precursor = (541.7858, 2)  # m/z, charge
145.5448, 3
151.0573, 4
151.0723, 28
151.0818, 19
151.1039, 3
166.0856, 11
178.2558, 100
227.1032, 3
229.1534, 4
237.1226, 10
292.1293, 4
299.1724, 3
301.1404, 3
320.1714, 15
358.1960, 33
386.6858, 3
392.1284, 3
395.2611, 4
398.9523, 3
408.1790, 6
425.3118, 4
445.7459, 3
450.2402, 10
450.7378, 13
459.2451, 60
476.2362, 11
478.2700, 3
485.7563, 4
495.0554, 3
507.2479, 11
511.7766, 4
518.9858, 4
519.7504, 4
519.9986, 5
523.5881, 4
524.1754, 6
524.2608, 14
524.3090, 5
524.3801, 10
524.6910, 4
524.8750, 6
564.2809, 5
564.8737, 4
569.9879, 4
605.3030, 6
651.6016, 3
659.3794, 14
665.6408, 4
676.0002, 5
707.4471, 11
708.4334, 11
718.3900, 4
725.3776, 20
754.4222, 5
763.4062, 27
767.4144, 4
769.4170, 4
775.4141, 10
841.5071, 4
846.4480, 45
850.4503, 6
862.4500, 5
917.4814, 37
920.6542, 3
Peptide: YRIGDLQAF, probability 98%
Mods: none | Theoretical neutral mass: 1081.5556 Da | Mass error: +1.3 ppm | Intensity explained: 35% | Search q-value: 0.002 | Organism: Homo sapiens | Precursor neutral mass: 1081.557 Da | Residues whose order the peaks leave open: Y1-R2, I3-D5
Peak labels: 166.0856 = y1 | 237.1226 = y2 | 478.2700 = y4 | 763.4062 = y7 | 320.1714 = b2 | 605.3030 = b5 | 718.3900 = b6 | 846.4480 = b7 | 917.4814 = b8 | 459.2451 = b8^2 | 450.2402 = b8-H2O^2 | 450.7378 = b8-NH3^2

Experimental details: Sample organism: Homo sapiens. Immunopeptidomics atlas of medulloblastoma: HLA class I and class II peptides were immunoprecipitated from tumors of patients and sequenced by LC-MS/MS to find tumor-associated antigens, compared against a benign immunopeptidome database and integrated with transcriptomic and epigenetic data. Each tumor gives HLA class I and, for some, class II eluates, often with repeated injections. Recorded for this sample: material: brain tumor tissue; clinical group: medulloblastoma; extract: HLA class I immunoprecipitation (W6/32). The experiment did not involve protease digestion of the sample. Measured on Orbitrap Fusion Lumos (CID).